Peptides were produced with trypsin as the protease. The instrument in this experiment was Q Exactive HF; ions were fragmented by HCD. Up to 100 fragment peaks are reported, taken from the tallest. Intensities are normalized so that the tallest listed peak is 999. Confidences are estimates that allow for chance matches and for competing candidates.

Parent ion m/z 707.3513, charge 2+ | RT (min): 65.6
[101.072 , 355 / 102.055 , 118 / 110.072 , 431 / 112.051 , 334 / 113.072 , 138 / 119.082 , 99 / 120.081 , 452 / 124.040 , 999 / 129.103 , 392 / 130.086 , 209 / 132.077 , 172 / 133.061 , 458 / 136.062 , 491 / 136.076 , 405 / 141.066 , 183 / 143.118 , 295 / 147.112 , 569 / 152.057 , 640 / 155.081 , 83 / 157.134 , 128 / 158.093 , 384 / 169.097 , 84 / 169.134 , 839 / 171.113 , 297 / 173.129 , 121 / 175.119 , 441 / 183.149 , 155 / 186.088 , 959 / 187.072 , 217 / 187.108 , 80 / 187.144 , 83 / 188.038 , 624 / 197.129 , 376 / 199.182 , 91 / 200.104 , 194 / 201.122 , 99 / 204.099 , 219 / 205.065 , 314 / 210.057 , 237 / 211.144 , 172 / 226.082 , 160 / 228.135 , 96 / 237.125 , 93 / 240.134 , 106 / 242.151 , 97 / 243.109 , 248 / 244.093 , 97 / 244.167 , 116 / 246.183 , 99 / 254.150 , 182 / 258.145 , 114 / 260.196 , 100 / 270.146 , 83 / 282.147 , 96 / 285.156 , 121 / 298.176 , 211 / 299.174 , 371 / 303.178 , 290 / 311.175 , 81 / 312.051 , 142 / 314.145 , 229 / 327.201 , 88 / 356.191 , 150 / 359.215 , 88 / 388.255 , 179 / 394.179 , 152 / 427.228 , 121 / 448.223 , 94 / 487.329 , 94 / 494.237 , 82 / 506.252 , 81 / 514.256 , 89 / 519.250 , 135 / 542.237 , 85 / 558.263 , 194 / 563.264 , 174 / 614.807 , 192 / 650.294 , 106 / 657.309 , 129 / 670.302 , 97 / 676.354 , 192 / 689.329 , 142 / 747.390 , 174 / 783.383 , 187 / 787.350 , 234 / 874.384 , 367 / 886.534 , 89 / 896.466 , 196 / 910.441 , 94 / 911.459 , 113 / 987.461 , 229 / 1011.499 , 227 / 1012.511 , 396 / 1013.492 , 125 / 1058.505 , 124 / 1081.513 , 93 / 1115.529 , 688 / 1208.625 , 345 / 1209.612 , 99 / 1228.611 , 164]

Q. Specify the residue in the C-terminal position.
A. The residue is arginine (R).

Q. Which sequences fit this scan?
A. NAIGALSHMSEQR, probability 0.99

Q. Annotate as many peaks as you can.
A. 186.088 (b(2)), 1115.529 (y(10)), 175.119 (y(1)), 110.072 (imm H), 158.093 (a(2)), 299.174 (b(3)), 874.384 (y(7)), 101.072 (imm Q), 303.178 (y(2)), 787.350 (y(6)), 987.461 (y(8)), 558.263 (y(10)^2), 614.807 (y(11)^2), 747.390 (b(8)-NH3), 1228.611 (y(11)), 394.179 (y(6)^2), 356.191 (b(4)), 519.250 (y(4)), 1058.505 (y(9)), 427.228 (b(5)), 102.055 (imm E), 650.294 (y(5)), 242.151 (int(AIG)), 282.147 (b(3)-NH3), 448.223 (b(9)^2), 494.237 (y(8)^2)

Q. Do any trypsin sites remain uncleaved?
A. It has none.

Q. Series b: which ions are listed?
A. b2, b3, b4, b5 and b9.